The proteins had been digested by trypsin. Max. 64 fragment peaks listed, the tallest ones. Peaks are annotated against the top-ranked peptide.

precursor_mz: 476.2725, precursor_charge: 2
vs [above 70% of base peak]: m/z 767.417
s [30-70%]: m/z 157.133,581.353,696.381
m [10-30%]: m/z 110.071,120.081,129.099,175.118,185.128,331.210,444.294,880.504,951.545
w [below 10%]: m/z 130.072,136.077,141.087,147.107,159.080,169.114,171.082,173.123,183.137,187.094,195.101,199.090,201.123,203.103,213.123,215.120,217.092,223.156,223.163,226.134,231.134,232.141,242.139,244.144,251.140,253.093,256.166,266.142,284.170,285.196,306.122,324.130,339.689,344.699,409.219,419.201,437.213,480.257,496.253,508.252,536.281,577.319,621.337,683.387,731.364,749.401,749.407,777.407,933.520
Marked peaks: 175.118 is y1 +R, 232.141 is y2 +G, 331.210 is y3 +V, 444.294 is y4 +L, 581.353 is y5 +H, 696.381 is y6 +D, 767.417 is y7 +A, 880.504 is y8 +I, 185.128 is b2 +AI, 256.166 is b3 +A, 508.252 is b5 +DH, 621.337 is b6 +L, 339.689 is y6-H2O++, 749.407 is y7-H2O, 157.133 is a2, 480.257 is a5, 951.545 is precursor, 253.093 is internal-DH, 324.130 is internal-ADH, 437.213 is internal-IADH, 110.071 is Imm-H
Candidates: {"AIADHLVGR": "99%"}
Formula: C41H70N14O12
Calculated mass: 950.5298 Da
Precursor error: +0.7 ppm
Share of listed intensity explained: 74%
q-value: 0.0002
Order taken from the database: none